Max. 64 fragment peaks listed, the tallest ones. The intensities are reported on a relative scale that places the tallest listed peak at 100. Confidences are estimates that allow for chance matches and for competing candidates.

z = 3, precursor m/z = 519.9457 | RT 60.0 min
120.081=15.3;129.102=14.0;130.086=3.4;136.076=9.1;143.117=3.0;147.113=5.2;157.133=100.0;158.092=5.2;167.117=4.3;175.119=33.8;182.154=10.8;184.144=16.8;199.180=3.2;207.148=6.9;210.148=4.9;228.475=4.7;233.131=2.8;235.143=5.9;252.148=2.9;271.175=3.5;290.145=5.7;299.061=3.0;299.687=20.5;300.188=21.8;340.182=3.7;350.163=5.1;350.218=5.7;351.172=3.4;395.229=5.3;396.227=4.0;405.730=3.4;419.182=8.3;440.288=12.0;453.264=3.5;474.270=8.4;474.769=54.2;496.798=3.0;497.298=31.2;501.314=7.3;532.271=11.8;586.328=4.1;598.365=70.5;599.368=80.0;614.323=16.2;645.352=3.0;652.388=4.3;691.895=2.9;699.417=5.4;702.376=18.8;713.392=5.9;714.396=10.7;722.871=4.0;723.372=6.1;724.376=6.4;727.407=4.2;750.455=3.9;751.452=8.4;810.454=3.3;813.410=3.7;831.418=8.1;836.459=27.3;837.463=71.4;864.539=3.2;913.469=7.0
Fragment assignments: y(1) at 175.119, y(6) at 702.376, b(5) at 614.323, y(4) at 532.271, y(3) at 419.182, y(7) at 831.418, b(8) at 913.469, y(12)^2 13C at 723.372, y(2) at 290.145, a(6) at 699.417, y(1)-17 at 158.092, b(6) at 727.407, a(5) at 586.328, y(12)^2 at 722.871, y(7)-18 at 813.410, y(5) at 645.352
Interpretation: LSREQIEGLIEDR [near certain, 99%]
PTMs: none
Formula: C65H112N20O24
Precursor error: -0.4 ppm
Bonds covered: 9 of 12
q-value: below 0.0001
Protein match: Coiled-coil domain-containing protein 77 (CCDC77, Q9BR77)
Location: 238-250
Taxon: Homo sapiens
Order not shown by the fragments: S2-Q5

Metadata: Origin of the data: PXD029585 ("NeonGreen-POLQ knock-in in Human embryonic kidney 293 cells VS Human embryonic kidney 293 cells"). The biological material was derived from Homo sapiens. Experimental condition: strain: HEK-293T; material: nuclear extract; extract: mNeonGreen-Trap immunoprecipitation. Protease used: trypsin. Setup: Orbitrap Exploris 480, HCD.